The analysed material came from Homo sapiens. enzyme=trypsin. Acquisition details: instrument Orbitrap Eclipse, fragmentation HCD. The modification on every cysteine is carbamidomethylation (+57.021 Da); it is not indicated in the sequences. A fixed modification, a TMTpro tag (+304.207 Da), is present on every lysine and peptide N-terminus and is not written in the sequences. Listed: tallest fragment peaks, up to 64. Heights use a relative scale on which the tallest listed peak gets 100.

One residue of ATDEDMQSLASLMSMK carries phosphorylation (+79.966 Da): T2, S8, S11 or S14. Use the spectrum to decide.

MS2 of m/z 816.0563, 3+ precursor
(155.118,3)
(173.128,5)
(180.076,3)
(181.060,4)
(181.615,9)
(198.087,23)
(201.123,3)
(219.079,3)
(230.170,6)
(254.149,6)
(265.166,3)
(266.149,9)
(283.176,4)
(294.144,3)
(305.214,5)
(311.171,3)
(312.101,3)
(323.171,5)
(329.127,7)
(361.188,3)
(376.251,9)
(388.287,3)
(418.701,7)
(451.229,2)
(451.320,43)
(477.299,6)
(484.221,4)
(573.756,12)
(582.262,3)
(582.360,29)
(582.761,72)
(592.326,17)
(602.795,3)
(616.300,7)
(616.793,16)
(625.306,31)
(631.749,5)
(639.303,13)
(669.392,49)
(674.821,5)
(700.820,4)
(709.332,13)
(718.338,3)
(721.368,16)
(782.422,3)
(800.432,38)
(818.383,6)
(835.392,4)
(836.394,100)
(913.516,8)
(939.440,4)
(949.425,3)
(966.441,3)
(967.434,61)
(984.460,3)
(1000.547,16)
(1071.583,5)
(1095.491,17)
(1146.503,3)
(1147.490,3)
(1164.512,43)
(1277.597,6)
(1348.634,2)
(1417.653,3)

ion(s): y6 at 1000.547 and y7 at 1071.583 | fits: S8 | does not fit: S11. What is seen for b5 at 836.394, b6 at 967.434 and b7 at 1095.491 fits S8 and does not fit T2. Fits S8, not S14: y3 at 669.392, y4 at 800.432 and y6 at 1000.547. The site of modification is S8; the peptide is ATDEDMQS(ph)LASLMSMK.

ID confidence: 99%
Labelled peaks: int. SL-28 (173.128); int. SL (201.123); int. MS (219.079); whole tag (305.214); b1 (376.251); y1 (451.320); b2 (477.299); y2 (582.360); b3 (592.326); y3 (669.392); b4 (721.368); y4-18 (782.422); y4 (800.432); b5-18 (818.383); b5 (836.394); y5 (913.516); a6 (939.440); b6-18 (949.425); b6 (967.434); y6 (1000.547); y7 (1071.583); b7 (1095.491); b8-98 (1164.512); b9-98 (1277.597); b10-98 (1348.634)